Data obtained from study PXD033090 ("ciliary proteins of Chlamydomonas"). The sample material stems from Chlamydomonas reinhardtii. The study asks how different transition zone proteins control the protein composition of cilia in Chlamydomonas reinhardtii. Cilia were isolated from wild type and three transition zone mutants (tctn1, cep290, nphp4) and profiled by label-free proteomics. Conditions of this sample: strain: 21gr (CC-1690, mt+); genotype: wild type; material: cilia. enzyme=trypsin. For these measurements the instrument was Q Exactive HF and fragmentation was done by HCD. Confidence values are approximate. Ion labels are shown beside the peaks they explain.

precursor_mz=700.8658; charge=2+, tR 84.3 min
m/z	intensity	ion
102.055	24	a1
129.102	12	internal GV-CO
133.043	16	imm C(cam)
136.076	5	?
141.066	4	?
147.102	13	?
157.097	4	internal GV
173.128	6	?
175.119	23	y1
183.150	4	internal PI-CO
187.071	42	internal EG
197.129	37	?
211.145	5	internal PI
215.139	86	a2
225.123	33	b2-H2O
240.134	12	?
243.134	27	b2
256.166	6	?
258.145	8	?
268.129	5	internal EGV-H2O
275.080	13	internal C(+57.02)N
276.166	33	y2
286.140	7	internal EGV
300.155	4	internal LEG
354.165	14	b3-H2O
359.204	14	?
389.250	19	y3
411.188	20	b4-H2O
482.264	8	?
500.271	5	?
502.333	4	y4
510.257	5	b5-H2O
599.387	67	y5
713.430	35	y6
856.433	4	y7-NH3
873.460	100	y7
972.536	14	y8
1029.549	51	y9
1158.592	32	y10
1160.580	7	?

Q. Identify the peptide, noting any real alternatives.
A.
  ELEGVC(+57.02)NPIITR - 99%